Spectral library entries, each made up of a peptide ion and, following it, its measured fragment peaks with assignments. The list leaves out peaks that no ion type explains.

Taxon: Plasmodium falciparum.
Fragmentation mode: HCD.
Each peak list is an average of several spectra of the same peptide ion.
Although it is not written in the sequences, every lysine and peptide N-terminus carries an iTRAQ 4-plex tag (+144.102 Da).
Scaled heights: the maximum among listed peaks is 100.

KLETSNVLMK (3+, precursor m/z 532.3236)
145.109 18 tag ion
209.156 8 b1++
265.698 6 b2++
291.215 67 y1
330.220 21 b3++
371.739 10 b4-H2O++
380.744 7 b4++
415.255 9 b5-H2O++
422.256 100 y2
472.277 38 b6-H2O++
481.282 94 b6++
526.317 5 parent-H2O+++
526.649 16 parent-NH3+++
535.340 94 y3
634.409 17 y4
659.435 11 b3
742.473 5 b4-H2O
748.454 5 y5
829.506 5 b5-H2O
961.557 18 b6
Conf.: 99%

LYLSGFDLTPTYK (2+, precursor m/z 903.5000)
136.076 26 imm. Y
145.108 62 tag ion
171.113 4 int TP-CO
181.098 5 int TP-H2O
197.129 4 int LT-H2O
199.108 5 int TP
201.124 7 int LS
215.139 5 int LT
229.119 5 int DL
230.198 20 a1
249.160 4 int YL-CO
258.194 41 b1
277.155 3 int YL
291.215 83 y1
320.125 5 int GFD
393.263 5 a2
407.157 8 int SGFD
421.258 37 b2
454.279 42 y2
506.347 14 a3
534.342 21 b3
537.316 5 y3-H2O
555.328 11 y3
603.363 11 b4-H2O
621.375 7 b4
634.370 10 y4-H2O
652.381 100 y4
660.386 6 b5-H2O
678.396 8 b5
753.429 16 y5
866.513 8 y6
940.492 16 b7
981.541 5 y7
1185.627 4 y9
1272.664 5 y10
Conf.: 99%